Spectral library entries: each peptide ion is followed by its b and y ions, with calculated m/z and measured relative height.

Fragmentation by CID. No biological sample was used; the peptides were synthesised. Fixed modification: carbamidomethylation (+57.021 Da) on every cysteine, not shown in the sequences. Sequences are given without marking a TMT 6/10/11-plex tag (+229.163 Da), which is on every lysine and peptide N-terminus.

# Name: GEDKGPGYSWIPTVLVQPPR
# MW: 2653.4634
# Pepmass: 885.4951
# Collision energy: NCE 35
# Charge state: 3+
824.940 : 100.0% (b11^2+)
1006.604 : 85.0% (y9)
768.398 : 65.0% (b10^2+)
675.359 : 25.0% (b9^2+)
1062.612 : 22.0% (y17^2+)
531.261 : 15.0% (b3)
1119.688 : 12.0% (y10)
855.472 : 11.0% (y15^2+)
709.436 : 9.0% (y6)
631.843 : 8.0% (b8^2+)
808.504 : 8.0% (y7)
1079.601 : 6.0% (b16^2+)
550.311 : 5.0% (b7^2+)
873.467 : 5.0% (b12^2+)
1143.630 : 5.0% (b17^2+)
596.352 : 4.0% (y5)
909.552 : 4.0% (y8)
973.525 : 4.0% (b14^2+)
1240.683 : 4.0% (b19^2+)
1392.800 : 4.0% (y12)
369.224 : 3.0% (y3)
416.234 : 3.0% (b2)
473.274 : 3.0% (b5^2+)
503.806 : 3.0% (y9^2+)
806.946 : 3.0% (y14^2+)
945.541 : 3.0% (b5)
1030.067 : 3.0% (b15^2+)
1305.768 : 3.0% (y11)
444.763 : 2.0% (b4^2+)
497.283 : 2.0% (y4)
560.348 : 2.0% (y10^2+)
653.388 : 2.0% (y11^2+)
696.904 : 2.0% (y12^2+)
1099.615 : 2.0% (b7)
1612.885 : 2.0% (y14)
1648.874 : 2.0% (b11)
778.435 : 1.0% (y13^2+)
1042.593 : 1.0% (b6)
1184.647 : 1.0% (y19^2+)
1192.157 : 1.0% (b18^2+)
1262.678 : 1.0% (b8)
1349.710 : 1.0% (b9)
//

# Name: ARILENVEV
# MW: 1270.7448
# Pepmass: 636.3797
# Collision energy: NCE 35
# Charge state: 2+
577.840 : 100.0% (b8^2+)
513.319 : 24.0% (b7^2+)
463.785 : 16.0% (b6^2+)
406.763 : 8.0% (b5^2+)
457.308 : 6.0% (b2)
1025.630 : 6.0% (b7)
926.562 : 3.0% (b6)
570.393 : 2.0% (b3)
812.519 : 2.0% (b5)
589.283 : 1.0% (y5)
683.477 : 1.0% (b4)
1154.673 : 1.0% (b8)
//

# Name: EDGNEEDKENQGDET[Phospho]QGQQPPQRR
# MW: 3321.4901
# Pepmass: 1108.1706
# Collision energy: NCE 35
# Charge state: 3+
1018.416 : 100.0% (b7)
959.937 : 85.0% (b13^2+)
1425.136 : 82.0% (y22^2+)
474.240 : 53.0% (b2)
653.384 : 39.0% (y5)
645.304 : 31.0% (b4)
903.389 : 30.0% (b6)
1153.048 : 27.0% (y17^2+)
902.424 : 24.0% (b12^2+)
1335.564 : 24.0% (b19^2+)
1271.535 : 22.0% (b18^2+)
760.336 : 21.0% (y12^2+)
1918.867 : 20.0% (b13)
788.847 : 17.0% (y13^2+)
1024.458 : 17.0% (b14^2+)
1404.638 : 17.0% (y11)
547.794 : 16.0% (y9^2+)
966.523 : 16.0% (y8)
1504.717 : 15.0% (b9)
702.823 : 14.0% (y11^2+)
774.347 : 14.0% (b5)
483.765 : 11.0% (y8^2+)
1574.697 : 10.0% (b23^2+)
873.913 : 9.0% (b11^2+)
909.501 : 9.0% (y7)
1207.505 : 9.0% (b17^2+)
1519.665 : 9.0% (y12)
531.261 : 8.0% (b3)
556.331 : 8.0% (y4)
781.443 : 8.0% (y6)
688.341 : 6.0% (b8^2+)
1576.686 : 6.0% (y13)
459.279 : 5.0% (y3)
1275.595 : 5.0% (y10)
1396.625 : 4.0% (y21^2+)
331.220 : 3.0% (y2)
752.862 : 3.0% (b9^2+)
1803.840 : 3.0% (b12)
638.301 : 2.0% (y10^2+)
974.419 : 2.0% (y16^2+)
1482.650 : 2.0% (y23^2+)
1704.745 : 2.0% (y14)
//